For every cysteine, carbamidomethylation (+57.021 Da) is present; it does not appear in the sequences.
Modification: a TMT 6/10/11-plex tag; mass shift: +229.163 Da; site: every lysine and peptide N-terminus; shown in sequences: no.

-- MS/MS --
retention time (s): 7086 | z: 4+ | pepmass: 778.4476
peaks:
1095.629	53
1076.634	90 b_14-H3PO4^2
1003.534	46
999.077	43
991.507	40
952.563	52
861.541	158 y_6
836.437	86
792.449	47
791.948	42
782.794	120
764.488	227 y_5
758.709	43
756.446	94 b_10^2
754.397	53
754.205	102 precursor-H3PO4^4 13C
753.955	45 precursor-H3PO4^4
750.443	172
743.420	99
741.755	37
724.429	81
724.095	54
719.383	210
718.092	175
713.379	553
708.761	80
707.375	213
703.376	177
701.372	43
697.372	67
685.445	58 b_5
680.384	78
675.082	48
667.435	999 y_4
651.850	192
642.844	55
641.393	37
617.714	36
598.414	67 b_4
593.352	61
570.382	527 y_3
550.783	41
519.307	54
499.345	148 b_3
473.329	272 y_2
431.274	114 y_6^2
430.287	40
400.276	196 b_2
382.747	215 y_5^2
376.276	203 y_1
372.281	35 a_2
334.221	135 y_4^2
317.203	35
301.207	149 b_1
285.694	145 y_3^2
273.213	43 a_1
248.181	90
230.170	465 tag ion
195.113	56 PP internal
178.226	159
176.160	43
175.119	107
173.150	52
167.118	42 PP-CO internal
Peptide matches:
1. AVVVSPKEENKAT[Phospho]EPPPPPK [0.85]
2. AVVVS[Phospho]PKEENKATEPPPPPK [0.10]
Modifications: phosphorylation on T13 | Calculated mass: 3109.7600 Da | Explained intensity: 55% | Bonds covered: 12 of 19 | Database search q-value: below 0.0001 | Neutral mass: 3109.761 Da | Residues the ladder does not order: P6-N10, K11-E14

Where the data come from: The sample was obtained from Mus musculus. Sample details: strain: mouse embryonic fibroblasts; material: cells; medium: 25 mM glucose medium; extract: Fe-NTA phosphopeptide enrichment; mixed genotypes: IRE1 knockout and IRE1 knockout with IRE1-HA re-expression. Enzyme: trypsin. These are HCD spectra acquired on Orbitrap Fusion Lumos.